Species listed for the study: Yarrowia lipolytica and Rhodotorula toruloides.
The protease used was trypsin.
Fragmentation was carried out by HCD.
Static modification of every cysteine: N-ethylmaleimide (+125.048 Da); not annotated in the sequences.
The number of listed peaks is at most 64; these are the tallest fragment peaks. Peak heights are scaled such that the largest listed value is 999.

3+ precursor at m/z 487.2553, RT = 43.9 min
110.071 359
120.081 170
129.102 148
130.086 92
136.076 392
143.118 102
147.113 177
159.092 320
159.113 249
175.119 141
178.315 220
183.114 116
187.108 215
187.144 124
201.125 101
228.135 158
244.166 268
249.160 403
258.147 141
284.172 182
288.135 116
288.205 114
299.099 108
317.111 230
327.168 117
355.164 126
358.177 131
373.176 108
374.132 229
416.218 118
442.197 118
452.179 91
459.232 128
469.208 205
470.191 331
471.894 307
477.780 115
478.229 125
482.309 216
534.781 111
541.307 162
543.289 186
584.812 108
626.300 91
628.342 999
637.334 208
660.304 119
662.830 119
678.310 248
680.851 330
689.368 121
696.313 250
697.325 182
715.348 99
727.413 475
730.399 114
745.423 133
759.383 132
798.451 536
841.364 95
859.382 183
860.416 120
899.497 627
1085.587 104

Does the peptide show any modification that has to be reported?
None to report.

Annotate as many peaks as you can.
y1 +K 147.113
y2 +H 284.172
y5 +SAV 541.307
y6 +S 628.342
y7 +V 727.413
y8 +A 798.451
y9 +T 899.497
y10 +W 1085.587
y10++ 543.289
y12++ +ST 637.334
y13++ +S 680.851
b2 +VS 187.108
y1-H2O 129.102
y1-NH3 130.086
y10-NH3++ 534.781
y11-H2O++ 584.812
b7-H2O 715.348
a2 159.113
internal AVS 258.147
internal TW 288.135
imm. H 110.071
imm. W 159.092

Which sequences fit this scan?
VSSTWTAVSSAVHK
Estimated probability: 99%
Other contenders: n/a

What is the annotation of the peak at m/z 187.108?
The m/z 187.108 peak is b2, meaning the first 2 residues (VS), charge 1+.

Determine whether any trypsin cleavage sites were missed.
Zero.

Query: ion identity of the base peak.
That's y6 at m/z 628.342, in other words the last 6 residues (SSAVHK), charge 1+.